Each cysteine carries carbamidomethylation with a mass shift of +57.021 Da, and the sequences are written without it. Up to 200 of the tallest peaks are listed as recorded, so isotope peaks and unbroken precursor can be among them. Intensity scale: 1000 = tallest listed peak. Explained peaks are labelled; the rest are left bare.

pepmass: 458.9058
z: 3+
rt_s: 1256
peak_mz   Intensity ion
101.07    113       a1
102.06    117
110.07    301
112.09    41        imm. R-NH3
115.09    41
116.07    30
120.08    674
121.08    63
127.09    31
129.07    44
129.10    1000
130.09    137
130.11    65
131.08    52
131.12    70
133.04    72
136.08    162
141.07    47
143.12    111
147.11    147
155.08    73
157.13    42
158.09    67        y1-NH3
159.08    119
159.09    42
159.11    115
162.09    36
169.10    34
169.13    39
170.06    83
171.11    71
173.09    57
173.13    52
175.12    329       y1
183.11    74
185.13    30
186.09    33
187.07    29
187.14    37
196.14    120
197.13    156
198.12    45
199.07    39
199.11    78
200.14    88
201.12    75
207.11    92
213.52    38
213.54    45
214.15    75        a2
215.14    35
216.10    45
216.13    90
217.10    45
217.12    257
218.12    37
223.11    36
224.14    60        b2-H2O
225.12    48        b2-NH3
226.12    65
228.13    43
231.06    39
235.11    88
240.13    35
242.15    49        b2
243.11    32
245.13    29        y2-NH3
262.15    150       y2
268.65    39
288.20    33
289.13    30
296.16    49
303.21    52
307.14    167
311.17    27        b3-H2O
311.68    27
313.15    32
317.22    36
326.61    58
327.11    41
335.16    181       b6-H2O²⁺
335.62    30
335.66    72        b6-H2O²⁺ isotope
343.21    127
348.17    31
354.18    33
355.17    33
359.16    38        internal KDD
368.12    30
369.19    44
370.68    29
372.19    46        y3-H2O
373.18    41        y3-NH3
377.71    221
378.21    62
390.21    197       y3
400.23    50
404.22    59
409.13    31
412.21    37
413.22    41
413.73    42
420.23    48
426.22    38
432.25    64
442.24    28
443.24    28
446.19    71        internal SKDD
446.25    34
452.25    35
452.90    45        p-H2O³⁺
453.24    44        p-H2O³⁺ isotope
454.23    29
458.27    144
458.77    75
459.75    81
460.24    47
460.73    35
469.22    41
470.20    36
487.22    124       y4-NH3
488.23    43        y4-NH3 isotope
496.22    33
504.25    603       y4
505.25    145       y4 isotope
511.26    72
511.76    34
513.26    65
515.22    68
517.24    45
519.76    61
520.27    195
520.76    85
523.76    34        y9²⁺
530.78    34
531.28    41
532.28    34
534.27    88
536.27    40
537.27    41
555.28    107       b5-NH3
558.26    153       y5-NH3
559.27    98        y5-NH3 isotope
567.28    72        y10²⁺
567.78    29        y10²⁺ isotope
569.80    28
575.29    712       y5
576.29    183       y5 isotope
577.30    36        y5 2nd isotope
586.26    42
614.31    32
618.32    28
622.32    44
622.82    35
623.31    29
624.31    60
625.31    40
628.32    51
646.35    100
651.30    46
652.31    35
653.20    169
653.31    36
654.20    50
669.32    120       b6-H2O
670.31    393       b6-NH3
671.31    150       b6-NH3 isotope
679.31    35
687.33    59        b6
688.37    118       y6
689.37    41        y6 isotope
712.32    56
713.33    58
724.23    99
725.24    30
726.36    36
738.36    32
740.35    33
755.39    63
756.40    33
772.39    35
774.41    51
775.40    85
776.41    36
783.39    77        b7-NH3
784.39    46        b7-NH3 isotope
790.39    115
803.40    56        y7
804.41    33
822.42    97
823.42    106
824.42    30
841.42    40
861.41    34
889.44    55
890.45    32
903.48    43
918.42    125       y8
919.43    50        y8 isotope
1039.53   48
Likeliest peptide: QLSKDDIANQSR
Est. probability: 99%
Other candidates: nothing close
Mods: none; Elemental formula: C55H95N19O22; Monoisotopic mass: 1373.6899 Da; Intensity explained: 32%; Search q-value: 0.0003

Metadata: The sample was prepared from Dreissena rostriformis bugensis. Conditions of this sample: material: digestive gland. Proteolysis: trypsin. These spectra were measured on Q Exactive HF-X.